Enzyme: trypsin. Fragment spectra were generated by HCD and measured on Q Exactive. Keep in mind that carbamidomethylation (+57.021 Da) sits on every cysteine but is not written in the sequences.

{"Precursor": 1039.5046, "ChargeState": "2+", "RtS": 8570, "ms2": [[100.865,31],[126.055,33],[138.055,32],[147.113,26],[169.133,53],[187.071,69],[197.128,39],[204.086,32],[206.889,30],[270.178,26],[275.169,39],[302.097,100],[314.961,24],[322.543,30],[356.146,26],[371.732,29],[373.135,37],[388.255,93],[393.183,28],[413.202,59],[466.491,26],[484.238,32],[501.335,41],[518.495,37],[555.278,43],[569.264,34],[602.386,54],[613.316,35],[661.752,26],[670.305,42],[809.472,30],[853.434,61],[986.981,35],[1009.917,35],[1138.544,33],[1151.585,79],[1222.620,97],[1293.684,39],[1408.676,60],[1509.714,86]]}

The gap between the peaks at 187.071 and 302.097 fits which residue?
gap=115.026; residue=aspartate (D); residue mass=115.027

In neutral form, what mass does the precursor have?
2076.995 Da, found by subtracting 1.00728 from the m/z and multiplying the difference by 2.

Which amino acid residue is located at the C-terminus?
Lysine, written K.

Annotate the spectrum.
  147.113 y1 +K
  275.169 y2 +Q
  388.255 y3 +I
  501.335 y4 +I
  602.386 y5 +T
  1151.585 y10
  1222.620 y11 +A
  1293.684 y12 +A
  1408.676 y13 +D
  1509.714 y14 +T
  853.434 y16^2+ +PV
  187.071 b2 +GE
  302.097 b3 +D
  373.135 b4 +A
  569.264 b6 +PV
  670.305 b7 +T
  169.133 internal PV-CO
  197.128 internal PV
  413.202 internal PVTD
  484.238 internal PVTDA
  555.278 internal PVTDAA

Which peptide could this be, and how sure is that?
  GEDAPVTDAAGEDTFTIIQK - near certain

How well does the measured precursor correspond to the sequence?
Theoretical m/z = 1039.4998, thus error = +4.6 ppm.

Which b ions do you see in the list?
b2, b3, b4, b6 and b7.

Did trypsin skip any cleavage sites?
There are none.